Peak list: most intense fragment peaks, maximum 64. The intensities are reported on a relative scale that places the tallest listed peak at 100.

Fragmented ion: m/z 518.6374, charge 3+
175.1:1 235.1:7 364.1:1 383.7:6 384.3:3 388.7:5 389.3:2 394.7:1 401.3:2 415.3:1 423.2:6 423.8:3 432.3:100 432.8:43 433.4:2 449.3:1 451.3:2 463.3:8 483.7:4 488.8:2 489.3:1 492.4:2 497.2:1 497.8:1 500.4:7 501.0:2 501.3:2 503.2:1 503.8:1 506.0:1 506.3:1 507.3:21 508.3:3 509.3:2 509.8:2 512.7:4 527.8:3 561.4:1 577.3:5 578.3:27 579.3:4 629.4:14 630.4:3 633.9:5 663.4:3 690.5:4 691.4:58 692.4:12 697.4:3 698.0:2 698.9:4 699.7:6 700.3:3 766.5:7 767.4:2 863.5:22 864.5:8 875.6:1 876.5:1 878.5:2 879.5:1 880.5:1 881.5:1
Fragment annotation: 500.4: y4, 629.4: y5, 766.5: y6, 383.7: y6^2+, 863.5: y7, 432.3: y7^2+, 507.3: b2, 578.3: b3, 691.4: b4, 463.3: b6^2+, 527.8: b7^2+, 577.3: b8^2+, 633.9: b9^2+, 690.5: b10^2+, 663.4: a4, 508.3: b2 isotope, 579.3: b3 isotope, 630.4: y5 isotope, 692.4: b4 isotope, 767.4: y6 isotope, 864.5: y7 isotope
Leading candidate: [TMTpro]-SDAIPHEVLLR
Match probability: 0.99
Next best: none close
Modified residues: a TMTpro tag on the N-terminus
Formula: C63[13C]7H117N17[15N]2O20
Precursor error: +0.4 ppm
Explained intensity: 71%
Bond coverage: 9 of 10
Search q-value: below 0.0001
Protein match: Nicotinate-nucleotide--dimethylbenzimidazole phosphoribosyltransferase (cobT, A0A291Q4C2)
Residues: 815-825
Taxon: Streptomyces formicae
Neutral mass: 1552.890 Da
Stretches of unproven order: S1-D2

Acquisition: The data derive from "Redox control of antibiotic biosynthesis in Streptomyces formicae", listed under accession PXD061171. Sample source (organism): Streptomyces formicae. The sample: material: whole-cell biomass; medium: SFM agar; time: 5 days growth. Proteins were digested with trypsin. Spectra from Orbitrap Eclipse, fragmentation method CID. Fragment masses are of low resolution, good to about 0.5 m/z.